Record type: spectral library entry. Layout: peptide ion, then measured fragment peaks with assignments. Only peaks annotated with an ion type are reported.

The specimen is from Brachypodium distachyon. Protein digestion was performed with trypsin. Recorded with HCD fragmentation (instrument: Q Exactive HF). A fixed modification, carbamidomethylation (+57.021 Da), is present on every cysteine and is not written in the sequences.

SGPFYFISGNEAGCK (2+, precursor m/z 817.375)
120.081 = 34 imm. F
129.102 = 100 y(1)-H2O
130.086 = 27 y(1)-NH3
136.076 = 52 imm. Y
147.113 = 42 y(1)
242.113 = 29 b(3)
364.165 = 26 y(3)
371.174 = 23 b(4)-H2O
435.203 = 20 y(4)
524.247 = 16 a(5)
552.243 = 15 b(5)
735.307 = 19 y(7)
822.340 = 64 y(8)
935.428 = 41 y(9)
1082.496 = 54 y(10)
1245.546 = 27 y(11)
Est. probability: 99%

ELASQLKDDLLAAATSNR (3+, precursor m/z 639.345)
115.087 = 14 AA-CO internal
143.081 = 19 AA internal
157.134 = 51 LA-CO internal
175.119 = 23 y(1)
185.128 = 69 LA internal
201.123 = 22 DL-CO internal
215.139 = 36 a(2)
225.123 = 6 b(2)-H2O
229.118 = 8 DL internal
243.134 = 19 b(2)
256.165 = 47 LAA internal
272.163 = 6 LAS internal
296.160 = 7 b(3)-H2O
376.192 = 21 y(3)
472.239 = 8 LKDD internal
477.242 = 59 y(4)
511.250 = 8 b(5)-H2O
530.266 = 8 y(5)-H2O
548.280 = 83 y(5)
601.305 = 10 y(6)-H2O
619.316 = 100 y(6)
624.336 = 10 b(6)-H2O
642.340 = 6 b(6)
672.339 = 8 y(7)-H2O
690.353 = 99 y(7)
803.438 = 16 y(8)
871.448 = 6 b(17)++
982.490 = 15 b(9)-H2O
1000.502 = 20 b(9)
1095.571 = 15 b(10)-H2O
1096.560 = 7 b(10)-NH3
1113.579 = 31 b(10)
Est. probability: 99%

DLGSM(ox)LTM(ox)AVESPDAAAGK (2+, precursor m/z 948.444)
129.102 = 57 y(1)-H2O
130.086 = 12 y(1)-NH3
147.113 = 22 y(1)
186.124 = 10 y(2)-H2O
201.124 = 21 a(2)
204.134 = 55 y(2)
229.118 = 20 b(2)
235.075 = 11 SM(ox) internal
275.171 = 75 y(3)
284.124 = 10 PDA internal
286.140 = 19 b(3)
292.096 = 20 GSM(ox) internal
346.208 = 47 y(4)
355.160 = 23 b(4)-H2O
373.170 = 18 b(4)
405.180 = 11 LGSM(ox) internal
417.245 = 36 y(5)
426.198 = 11 PDAAA internal
502.196 = 37 b(5)-H2O
520.208 = 22 b(5)
532.274 = 9 y(6)
615.286 = 16 b(6)-H2O
629.326 = 100 y(7)
633.291 = 23 b(6)
716.356 = 85 y(8)
734.336 = 13 b(7)
827.383 = 20 y(9)-H2O
845.400 = 88 y(9)
863.360 = 9 b(8)-H2O
888.407 = 10 b(9)-CH4SO
934.399 = 10 b(9)-H2O
944.470 = 49 y(10)
952.407 = 14 b(9)
1015.504 = 67 y(11)
1051.478 = 9 b(10)
1098.542 = 23 y(12)-CH4SO
1162.543 = 38 y(12)
1199.588 = 27 y(13)-CH4SO
1263.585 = 49 y(13)
1376.662 = 20 y(14)
Est. probability: 99%

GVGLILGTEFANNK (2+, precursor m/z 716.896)
120.081 = 88 imm. F
129.102 = 100 a(2)
130.086 = 16 y(1)-NH3
143.118 = 25 GL-CO internal
147.113 = 36 y(1)
157.097 = 25 b(2)
171.112 = 15 GL internal
199.180 = 14 LI-CO internal
214.119 = 70 b(3)
227.175 = 11 LI internal
261.157 = 10 y(2)
284.197 = 23 GLI internal
299.207 = 79 a(4)
327.203 = 72 b(4)
375.201 = 31 y(3)
412.292 = 37 a(5)
440.286 = 25 b(5)
446.240 = 25 y(4)
593.308 = 22 y(5)
722.341 = 13 y(6)
823.392 = 14 y(7)
862.398 = 12 y(8)-H2O
880.417 = 83 y(8)
993.500 = 66 y(9)
1106.587 = 35 y(10)
Est. probability: 99%